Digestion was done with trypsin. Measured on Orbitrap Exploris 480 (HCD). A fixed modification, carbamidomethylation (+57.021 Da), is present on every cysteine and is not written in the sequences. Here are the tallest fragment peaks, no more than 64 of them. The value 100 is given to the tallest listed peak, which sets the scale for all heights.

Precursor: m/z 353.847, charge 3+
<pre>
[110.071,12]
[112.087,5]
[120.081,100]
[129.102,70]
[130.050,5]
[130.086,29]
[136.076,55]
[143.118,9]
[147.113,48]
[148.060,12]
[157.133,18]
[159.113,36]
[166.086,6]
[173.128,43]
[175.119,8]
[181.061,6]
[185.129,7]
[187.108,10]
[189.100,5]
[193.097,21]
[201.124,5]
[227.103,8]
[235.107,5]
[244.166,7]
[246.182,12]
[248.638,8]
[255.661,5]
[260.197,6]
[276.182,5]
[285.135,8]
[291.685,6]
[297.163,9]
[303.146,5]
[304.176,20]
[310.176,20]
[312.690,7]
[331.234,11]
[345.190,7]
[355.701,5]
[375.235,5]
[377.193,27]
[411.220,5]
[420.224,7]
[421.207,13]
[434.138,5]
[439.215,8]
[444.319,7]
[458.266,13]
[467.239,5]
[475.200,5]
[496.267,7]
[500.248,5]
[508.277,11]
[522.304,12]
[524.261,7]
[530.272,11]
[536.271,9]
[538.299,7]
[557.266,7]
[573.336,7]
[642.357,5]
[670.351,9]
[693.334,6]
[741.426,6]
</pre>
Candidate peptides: {"GYRFPEYK": "99%"}
Modified residues: none
Formula: C51H70N12O13
Share of listed intensity explained: 56%
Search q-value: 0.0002
Measured neutral mass: 1058.519 Da
Order taken from the database: G1-Y2
Assignments:
ion	m/z
imm R-NH3	112.087
imm F	120.081
y1-H2O	129.102
y1-NH3	130.086
imm Y	136.076
y1	147.113
b3++	189.100
a2	193.097
internal-PE	227.103
internal-RF-CO	276.182
internal-RF	304.176
y2	310.176
b3	377.193
y6-H2O++	411.220
y6++	420.224
y3-H2O	421.207
y3	439.215
internal-YRF	467.239
a4	496.267
b4	524.261
internal-RFPE	530.272
y4	536.271